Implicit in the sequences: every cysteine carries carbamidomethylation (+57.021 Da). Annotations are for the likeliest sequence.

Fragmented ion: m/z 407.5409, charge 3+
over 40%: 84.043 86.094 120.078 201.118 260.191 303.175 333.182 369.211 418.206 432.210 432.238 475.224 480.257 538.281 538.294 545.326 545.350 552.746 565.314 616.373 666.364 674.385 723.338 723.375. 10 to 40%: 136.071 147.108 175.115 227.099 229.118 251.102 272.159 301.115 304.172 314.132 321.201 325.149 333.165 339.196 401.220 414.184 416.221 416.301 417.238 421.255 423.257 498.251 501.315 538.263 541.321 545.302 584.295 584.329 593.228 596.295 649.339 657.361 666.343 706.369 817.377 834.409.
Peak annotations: y3 (423.257) | y4 (538.281) | y5 (666.343) | b3 (272.159) | b4 (369.211) | b5 (498.251) | Imm-E-H2O (84.043) | Imm-L/I (86.094)
ID: IASPEGQDYLK
Reliability: confident
PTMs: none
Formula: C54H85N13O19
Theoretical neutral mass: 1219.6085 Da
Precursor error: -6.2 ppm
Explained intensity: 15%
Bond coverage: 6 of 10
Protein: RNA-splicing ligase RtcB homolog (RTCB, Q9Y3I0)
Species: Homo sapiens
Measured neutral mass: 1219.601 Da
Stretches of unproven order: I1-S3, Y9-K11

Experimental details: Sample source (organism): Homo sapiens. Experimental condition: strain: 201B7 induced pluripotent stem cell line (passage 32); material: cell lysate tryptic digest. Proteolysis was carried out with trypsin. MS instrument: TripleTOF 5600.